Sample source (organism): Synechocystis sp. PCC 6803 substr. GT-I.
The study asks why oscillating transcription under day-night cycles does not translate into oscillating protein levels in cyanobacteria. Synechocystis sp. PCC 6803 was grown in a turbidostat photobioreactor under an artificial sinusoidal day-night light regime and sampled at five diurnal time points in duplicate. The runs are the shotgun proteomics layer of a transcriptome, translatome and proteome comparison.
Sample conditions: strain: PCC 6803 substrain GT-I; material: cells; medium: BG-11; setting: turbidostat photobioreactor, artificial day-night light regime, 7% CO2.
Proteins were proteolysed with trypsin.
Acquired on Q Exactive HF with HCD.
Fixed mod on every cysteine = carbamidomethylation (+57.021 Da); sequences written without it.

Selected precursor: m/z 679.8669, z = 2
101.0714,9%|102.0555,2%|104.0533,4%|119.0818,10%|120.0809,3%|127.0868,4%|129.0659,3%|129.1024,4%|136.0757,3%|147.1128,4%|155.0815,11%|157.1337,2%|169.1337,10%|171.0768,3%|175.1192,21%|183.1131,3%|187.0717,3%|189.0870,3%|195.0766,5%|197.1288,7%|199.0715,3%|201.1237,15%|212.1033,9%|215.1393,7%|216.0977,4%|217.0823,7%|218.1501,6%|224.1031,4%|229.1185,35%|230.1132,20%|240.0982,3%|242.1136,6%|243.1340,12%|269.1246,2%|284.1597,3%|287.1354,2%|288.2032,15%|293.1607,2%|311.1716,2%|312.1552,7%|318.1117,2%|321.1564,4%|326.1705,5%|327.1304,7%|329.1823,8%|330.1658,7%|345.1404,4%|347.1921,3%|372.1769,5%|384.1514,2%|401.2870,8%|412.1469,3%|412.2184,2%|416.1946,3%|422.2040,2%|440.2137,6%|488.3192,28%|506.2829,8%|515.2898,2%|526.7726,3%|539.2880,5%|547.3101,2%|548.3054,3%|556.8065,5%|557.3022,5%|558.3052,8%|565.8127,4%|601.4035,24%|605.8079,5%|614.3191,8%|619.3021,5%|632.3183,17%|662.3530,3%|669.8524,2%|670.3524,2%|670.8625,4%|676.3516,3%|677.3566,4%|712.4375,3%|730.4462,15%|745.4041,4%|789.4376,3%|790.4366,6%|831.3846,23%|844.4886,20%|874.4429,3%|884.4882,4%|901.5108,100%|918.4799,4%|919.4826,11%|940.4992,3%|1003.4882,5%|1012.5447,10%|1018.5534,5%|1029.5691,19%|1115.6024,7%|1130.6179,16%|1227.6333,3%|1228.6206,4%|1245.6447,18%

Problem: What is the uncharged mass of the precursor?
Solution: The calculation (m/z − 1.00728) × 2 returns 1357.719 Da.

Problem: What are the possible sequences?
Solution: IDTQGNELSILR 99%

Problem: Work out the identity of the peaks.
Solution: y8+ = 901.5108 | b2+ = 229.1185 | y4+ = 488.3192 | y5+ = 601.4035 | y1+ = 175.1192 | y7+ = 844.4886 | internal-TQ = 230.1132 | y9+ = 1029.5691 | y11+ = 1245.6447 | y10+ = 1130.6179 | y6+ = 730.4462 | a2+ = 201.1237 | y2+ = 288.2032 | internal-EL = 243.1340 | y9-NH3+ = 1012.5447 | immonium Q = 101.0714 | internal-TQ-H2O = 212.1033 | y3+ = 401.2870 | y9-H2O++ = 506.2829 | y11-H2O++ = 614.3191 | internal-EL-CO = 215.1393 | b3+ = 330.1658 | internal-DTQ-H2O = 327.1304 | internal-DT = 217.0823 | b3-H2O+ = 312.1552 | b4-H2O+ = 440.2137 | y10-NH3++ = 557.3022 | y10-H2O++ = 556.8065 | prec-H2O++ = 670.8625 | y8-NH3+ = 884.4882 | internal-DTQ = 345.1404 | y10++ = 565.8127 | y11-NH3+ = 1228.6206 | internal-DT-H2O = 199.0715 | internal-DT-CO = 189.0870 | y6-H2O+ = 712.4375 | y11-H2O+ = 1227.6333 | internal-TQG-H2O = 269.1246 | y9++ = 515.2898 | internal-TQG = 287.1354 | immonium E = 102.0555

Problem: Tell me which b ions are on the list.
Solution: b2 and b3.

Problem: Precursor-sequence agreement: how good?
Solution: Referenced to the computed m/z of 679.8673, the error is -0.7 ppm.

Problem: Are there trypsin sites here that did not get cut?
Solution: No, none.